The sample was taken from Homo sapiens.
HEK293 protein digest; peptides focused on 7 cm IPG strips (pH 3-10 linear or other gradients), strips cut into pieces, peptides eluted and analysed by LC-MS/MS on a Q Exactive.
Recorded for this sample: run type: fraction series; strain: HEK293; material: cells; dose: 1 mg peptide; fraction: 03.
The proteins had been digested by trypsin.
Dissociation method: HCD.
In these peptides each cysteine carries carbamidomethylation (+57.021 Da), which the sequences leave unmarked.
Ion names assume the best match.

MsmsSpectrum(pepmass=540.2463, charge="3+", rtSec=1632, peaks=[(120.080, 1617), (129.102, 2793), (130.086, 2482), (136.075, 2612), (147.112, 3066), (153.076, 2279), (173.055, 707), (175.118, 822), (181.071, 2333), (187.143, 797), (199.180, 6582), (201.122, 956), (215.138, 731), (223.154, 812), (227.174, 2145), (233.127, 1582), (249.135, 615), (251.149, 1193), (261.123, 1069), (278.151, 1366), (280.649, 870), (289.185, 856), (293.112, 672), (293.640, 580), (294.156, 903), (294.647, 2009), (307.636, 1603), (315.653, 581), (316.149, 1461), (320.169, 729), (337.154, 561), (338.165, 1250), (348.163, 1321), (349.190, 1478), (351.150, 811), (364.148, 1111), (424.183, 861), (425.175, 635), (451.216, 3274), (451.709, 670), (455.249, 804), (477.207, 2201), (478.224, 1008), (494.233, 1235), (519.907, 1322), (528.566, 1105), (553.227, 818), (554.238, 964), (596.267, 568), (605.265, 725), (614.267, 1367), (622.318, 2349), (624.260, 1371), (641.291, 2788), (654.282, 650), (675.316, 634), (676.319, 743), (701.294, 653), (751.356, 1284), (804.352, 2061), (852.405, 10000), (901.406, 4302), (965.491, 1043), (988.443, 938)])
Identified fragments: 147.11: y1 +K; 278.15: y2 +M; 349.19: y3 +A; 478.22: y4 +E; 641.29: y5 +Y; 804.35: y6 +Y; 901.41: y7 +P; 988.44: y8 +S; 181.07: b1 +(+43.01)-H; 294.16: b2 +L; 494.23: b4 +AE; 316.15: b5(2+) +H; 129.10: y1-H2O; 130.09: y1-NH3; 261.12: y2-NH3; 624.26: y5-NH3; 654.28: y11-H2O(2+); 153.08: a1; 364.15: int. YEA; 424.18: int. PYY; 425.18: int. AEHS; 553.23: int. PYYE; 136.08: Imm-Y
Peptide matches:
1) (+43.01)-HLAEHSPYYEAMK: 99%
Modified residues: carbamylation on the N-terminus
Chemical formula: C72H103N19O22S
Theoretical neutral mass: 1617.7246 Da
Mass error: -4.6 ppm
Matched intensity: 40%
Backbone bonds with an ion: 11 of 12
Protein: Heat shock protein 75 kDa, mitochondrial (TRAP1, Q12931)
Protein's organism: Homo sapiens
Observed mass: 1617.717 Da